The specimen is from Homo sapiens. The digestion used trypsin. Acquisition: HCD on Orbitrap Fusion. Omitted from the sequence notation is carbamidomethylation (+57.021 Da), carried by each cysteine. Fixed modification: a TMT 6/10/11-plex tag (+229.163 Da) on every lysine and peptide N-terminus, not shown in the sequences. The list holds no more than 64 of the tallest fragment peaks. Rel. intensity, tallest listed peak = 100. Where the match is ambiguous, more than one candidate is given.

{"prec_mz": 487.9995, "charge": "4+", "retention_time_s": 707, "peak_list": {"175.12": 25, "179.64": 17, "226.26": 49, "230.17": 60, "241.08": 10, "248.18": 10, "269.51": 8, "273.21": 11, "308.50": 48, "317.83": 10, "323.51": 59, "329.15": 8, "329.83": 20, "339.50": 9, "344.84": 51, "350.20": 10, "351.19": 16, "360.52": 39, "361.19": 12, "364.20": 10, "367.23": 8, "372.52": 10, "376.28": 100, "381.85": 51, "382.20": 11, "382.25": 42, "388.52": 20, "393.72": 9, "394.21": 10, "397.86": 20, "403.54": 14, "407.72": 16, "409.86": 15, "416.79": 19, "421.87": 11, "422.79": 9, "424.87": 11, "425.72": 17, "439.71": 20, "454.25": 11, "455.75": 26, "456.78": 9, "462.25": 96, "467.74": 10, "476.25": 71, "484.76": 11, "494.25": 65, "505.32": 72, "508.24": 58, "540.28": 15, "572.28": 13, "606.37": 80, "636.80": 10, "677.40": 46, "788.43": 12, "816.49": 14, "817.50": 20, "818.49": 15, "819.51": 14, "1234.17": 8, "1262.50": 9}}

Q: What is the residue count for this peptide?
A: 12 residues in total.

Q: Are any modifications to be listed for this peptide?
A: Yes, modified as follows: oxidation on M2.

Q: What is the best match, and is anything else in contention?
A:
1) RM(+15.99)EESHQEATEK, 0.99

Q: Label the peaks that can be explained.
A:
m/z 230.17: tag ion
m/z 376.28: y1
m/z 381.85: b7(3+)
m/z 424.87: b8(3+)
m/z 439.71: b5(2+)
m/z 505.32: y2
m/z 508.24: b6(2+)
m/z 572.28: b7(2+)
m/z 606.37: y3
m/z 636.80: b8(2+)
m/z 677.40: y4
m/z 788.43: y5-18